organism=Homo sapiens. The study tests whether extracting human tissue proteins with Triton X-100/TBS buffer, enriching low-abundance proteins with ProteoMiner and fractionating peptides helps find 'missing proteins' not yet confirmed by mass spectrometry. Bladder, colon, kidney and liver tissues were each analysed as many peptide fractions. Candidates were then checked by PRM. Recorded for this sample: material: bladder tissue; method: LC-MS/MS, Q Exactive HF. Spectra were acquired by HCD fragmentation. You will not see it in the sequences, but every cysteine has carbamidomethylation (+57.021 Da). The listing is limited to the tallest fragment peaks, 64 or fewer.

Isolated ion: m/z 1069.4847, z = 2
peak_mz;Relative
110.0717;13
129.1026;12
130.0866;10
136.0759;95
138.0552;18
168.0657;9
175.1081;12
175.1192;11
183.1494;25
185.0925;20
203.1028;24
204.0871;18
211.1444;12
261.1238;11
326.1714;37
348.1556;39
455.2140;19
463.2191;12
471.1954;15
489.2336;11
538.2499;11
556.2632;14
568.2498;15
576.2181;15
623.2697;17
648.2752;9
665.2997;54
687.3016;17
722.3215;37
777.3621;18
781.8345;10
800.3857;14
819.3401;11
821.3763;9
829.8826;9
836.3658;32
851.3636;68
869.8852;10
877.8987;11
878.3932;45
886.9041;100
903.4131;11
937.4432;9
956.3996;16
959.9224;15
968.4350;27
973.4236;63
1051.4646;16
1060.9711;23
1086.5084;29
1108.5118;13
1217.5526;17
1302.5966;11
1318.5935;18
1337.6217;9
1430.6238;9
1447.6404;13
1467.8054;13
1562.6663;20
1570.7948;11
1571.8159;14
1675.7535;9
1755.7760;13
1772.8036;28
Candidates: {"TTYPIDETMIHNGPPHNSN": "near certain"}
Elemental formula: C91H136N26O32S | Monoisotopic mass: 2136.9535 Da | Matched intensity: 74% | Protein match: GDP-L-fucose synthase (GFUS, Q13630) | Residues: 122-140 | Measured neutral mass: 2136.955 Da
Ions assigned: {"y16 2+": 886.90, "immonium Y": 136.08, "y9": 973.42, "y6": 665.30, "y16-NH3 2+": 878.39, "b3-H2O": 348.16, "internal PID": 326.17, "y7": 722.32, "y8": 836.37, "y10": 1086.51, "y16": 1772.80, "y17 2+": 968.44, "internal PI-CO": 183.15, "b2": 203.10, "precursor-NH3 2+": 1060.97, "y14": 1562.67, "b2-H2O": 185.09, "internal PIDE": 455.21, "y12": 1318.59, "internal PIDETM": 687.30, "y11": 1217.55, "y9-NH3": 956.40, "y5": 568.25, "y4": 471.20, "internal PIDET": 556.26, "y16-NH3": 1755.78, "immonium H": 110.07, "y13": 1447.64, "b4": 463.22, "internal PI": 211.14, "a2": 175.11, "internal YP": 261.12, "internal YPID": 489.23, "b11": 1302.60, "y8-NH3": 819.34, "y16-H2O 2+": 877.90, "b8-H2O": 903.41, "y14 2+": 781.83, "y13-NH3": 1430.62, "y15": 1675.75, "y6-NH3": 648.28}